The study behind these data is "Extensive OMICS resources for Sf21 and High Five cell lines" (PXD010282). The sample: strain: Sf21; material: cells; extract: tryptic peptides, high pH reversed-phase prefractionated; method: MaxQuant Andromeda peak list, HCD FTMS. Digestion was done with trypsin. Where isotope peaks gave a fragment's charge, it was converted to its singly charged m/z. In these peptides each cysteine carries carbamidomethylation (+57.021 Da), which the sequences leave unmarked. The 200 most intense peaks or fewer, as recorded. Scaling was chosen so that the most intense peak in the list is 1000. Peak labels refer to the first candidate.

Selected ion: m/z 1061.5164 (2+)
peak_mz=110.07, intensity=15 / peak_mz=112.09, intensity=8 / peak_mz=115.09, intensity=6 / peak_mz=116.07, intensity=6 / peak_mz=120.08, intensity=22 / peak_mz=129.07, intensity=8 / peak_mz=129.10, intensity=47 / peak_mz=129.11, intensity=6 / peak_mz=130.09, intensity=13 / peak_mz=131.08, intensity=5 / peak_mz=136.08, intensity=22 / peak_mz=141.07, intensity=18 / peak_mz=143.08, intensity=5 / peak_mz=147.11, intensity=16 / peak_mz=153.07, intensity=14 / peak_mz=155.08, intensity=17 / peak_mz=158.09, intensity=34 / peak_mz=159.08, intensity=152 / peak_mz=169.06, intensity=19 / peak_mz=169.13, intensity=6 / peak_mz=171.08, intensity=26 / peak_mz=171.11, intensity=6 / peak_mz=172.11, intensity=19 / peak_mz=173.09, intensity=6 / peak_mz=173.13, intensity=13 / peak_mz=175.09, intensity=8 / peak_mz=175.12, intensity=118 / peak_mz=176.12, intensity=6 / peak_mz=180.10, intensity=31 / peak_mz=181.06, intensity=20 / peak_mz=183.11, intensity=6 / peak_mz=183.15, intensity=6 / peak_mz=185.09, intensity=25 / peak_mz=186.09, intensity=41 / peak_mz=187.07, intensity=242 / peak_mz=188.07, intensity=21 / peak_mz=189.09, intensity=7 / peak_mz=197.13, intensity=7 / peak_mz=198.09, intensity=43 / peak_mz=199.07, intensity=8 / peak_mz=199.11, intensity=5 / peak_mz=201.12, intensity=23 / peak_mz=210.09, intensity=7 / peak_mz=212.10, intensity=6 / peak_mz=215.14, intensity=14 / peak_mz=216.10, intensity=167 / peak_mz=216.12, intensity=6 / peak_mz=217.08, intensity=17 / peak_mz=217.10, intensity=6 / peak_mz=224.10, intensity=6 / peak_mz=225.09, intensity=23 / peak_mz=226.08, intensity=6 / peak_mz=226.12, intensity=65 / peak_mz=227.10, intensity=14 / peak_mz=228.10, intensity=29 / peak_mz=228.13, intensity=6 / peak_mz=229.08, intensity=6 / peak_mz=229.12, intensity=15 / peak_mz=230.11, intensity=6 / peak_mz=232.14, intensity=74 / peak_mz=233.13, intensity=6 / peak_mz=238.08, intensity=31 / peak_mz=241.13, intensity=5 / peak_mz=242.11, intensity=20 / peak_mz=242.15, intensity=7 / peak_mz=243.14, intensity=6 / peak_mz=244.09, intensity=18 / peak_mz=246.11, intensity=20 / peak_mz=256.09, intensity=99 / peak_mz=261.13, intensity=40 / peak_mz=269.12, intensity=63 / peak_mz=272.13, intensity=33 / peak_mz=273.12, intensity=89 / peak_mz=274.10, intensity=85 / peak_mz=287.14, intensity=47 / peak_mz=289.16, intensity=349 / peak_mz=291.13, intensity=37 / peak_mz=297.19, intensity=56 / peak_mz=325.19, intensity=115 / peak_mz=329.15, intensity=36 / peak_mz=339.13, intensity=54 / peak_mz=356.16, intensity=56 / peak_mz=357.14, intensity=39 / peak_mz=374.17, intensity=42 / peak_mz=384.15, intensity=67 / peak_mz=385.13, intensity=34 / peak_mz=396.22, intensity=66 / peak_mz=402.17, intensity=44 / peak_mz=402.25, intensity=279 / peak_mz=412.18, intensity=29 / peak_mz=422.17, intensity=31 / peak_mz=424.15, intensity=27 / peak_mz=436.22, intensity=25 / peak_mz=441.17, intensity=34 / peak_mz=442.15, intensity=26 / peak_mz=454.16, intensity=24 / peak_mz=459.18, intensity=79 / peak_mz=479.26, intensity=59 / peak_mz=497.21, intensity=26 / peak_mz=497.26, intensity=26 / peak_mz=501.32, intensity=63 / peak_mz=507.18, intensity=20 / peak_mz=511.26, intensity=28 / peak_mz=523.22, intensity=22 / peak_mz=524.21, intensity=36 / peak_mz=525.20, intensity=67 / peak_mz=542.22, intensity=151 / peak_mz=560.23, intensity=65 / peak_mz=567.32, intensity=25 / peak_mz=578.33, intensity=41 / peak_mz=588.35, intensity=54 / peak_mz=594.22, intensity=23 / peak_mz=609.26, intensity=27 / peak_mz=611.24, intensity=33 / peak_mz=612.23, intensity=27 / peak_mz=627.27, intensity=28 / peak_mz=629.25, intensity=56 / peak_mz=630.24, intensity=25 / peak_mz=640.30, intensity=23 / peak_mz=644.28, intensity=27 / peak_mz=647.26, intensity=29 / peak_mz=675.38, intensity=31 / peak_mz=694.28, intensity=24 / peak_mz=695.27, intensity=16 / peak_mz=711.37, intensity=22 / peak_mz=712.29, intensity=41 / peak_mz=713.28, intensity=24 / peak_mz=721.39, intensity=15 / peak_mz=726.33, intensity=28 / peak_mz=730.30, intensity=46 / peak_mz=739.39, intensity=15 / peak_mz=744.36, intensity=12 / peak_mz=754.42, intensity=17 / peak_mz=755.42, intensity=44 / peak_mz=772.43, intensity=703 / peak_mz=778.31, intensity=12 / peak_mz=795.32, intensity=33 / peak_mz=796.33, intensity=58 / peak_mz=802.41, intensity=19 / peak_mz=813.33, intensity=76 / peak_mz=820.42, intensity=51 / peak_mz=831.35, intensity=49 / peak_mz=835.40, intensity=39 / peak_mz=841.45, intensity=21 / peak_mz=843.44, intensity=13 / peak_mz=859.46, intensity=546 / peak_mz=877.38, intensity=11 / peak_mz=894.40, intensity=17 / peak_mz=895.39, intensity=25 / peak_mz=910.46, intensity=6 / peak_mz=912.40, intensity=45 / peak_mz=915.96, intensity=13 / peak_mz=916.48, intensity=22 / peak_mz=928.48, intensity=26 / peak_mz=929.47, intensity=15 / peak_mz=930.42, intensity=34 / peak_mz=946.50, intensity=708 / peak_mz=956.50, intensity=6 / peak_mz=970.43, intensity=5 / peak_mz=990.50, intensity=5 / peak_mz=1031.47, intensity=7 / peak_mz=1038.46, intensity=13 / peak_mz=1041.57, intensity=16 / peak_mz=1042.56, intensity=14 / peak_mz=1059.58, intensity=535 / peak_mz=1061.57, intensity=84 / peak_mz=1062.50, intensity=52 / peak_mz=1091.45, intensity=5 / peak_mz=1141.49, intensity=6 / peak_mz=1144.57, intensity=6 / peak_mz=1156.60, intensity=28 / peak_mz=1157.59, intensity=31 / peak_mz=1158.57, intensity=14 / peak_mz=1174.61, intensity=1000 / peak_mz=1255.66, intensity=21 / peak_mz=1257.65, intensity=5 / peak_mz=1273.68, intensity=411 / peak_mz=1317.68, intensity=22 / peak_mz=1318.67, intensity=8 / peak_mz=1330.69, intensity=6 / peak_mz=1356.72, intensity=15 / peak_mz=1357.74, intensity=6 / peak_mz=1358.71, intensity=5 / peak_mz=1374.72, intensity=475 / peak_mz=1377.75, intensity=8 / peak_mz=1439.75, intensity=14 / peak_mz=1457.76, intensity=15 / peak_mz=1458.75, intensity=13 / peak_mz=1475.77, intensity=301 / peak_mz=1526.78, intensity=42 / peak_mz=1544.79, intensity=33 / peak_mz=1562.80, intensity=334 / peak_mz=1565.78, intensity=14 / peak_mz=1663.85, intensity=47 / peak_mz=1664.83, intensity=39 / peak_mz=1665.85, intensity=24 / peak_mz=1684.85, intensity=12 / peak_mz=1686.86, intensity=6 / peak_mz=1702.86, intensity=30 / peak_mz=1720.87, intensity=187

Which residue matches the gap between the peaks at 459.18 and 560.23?
The two peaks differ by 101.05; this matches threonine (T), residue mass 101.05.

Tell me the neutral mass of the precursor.
2121.018 Da, which is the difference m/z − 1.00728 multiplied by 2.

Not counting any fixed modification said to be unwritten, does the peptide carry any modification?
Negative.

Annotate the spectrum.
112.09 R-NH3 immonium, 129.11 R immonium, 158.09 y1-NH3, 159.08 a2, 169.06 b2-H2O, 171.08 internal TS-H2O, 171.11 internal LG, 173.13 internal TV-CO, 175.12 y1, 176.12 y1 isotope, 183.11 internal TV-H2O, 185.09 internal SP, 186.09 internal QG, 187.07 b2, 188.07 b2 isotope, 189.09 internal TS, 198.09 internal SQ-H2O, 201.12 internal TV, 216.10 internal SQ, 217.10 internal SQ isotope, 228.13 internal LGG, 229.12 internal DL, 232.14 y2, 246.11 a3, 256.09 b3-H2O, 269.12 internal ASQ-H2O, 272.13 internal SSP, 273.12 internal SQG, 274.10 b3, 287.14 internal ASQ, 289.16 y3, 374.17 a4, 384.15 b4-H2O, 385.13 b4-NH3, 402.17 b4, 402.25 y4, 441.17 b5-H2O, 442.15 b5-NH3, 459.18 b5, 501.32 y5, 542.22 b6-H2O, 560.23 b6, 588.35 y6, 629.25 b7-H2O, 630.24 b7-NH3, 647.26 b7, 675.38 y7, 730.30 b8-H2O, 754.42 y8-H2O, 772.43 y8, 831.35 b9-H2O, 841.45 y9-H2O, 859.46 y9, 915.96 y19-H2O++, 928.48 y10-H2O, 929.47 y10-NH3, 930.42 b10-H2O, 946.50 y10, 1041.57 y11-H2O, 1042.56 y11-NH3, 1059.58 y11, 1156.60 y12-H2O, 1157.59 y12-H2O isotope, 1174.61 y12, 1255.66 y13-H2O, 1273.68 y13, 1356.72 y14-H2O, 1357.74 y14-H2O isotope, 1374.72 y14, 1457.76 y15-H2O, 1458.75 y15-NH3, 1475.77 y15, 1544.79 y16-H2O, 1562.80 y16, 1663.85 y17, 1664.83 y17 isotope, 1665.85 y17 2nd isotope, 1702.86 y18-H2O, 1720.87 y18

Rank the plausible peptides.
DASQGTSTTVDLSSPSSVLGGR (very high, 99%)

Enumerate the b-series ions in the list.
b2, b3, b4, b5, b6 and b7.

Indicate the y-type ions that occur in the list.
y1, y2, y3, y4, y5, y6, y7, y8, y9, y10, y11, y12, y13, y14, y15, y16, y17 and y18.

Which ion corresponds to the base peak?
That peak, m/z 1174.61, is y12: the last 12 residues (DLSSPSSVLGGR), charge 1+.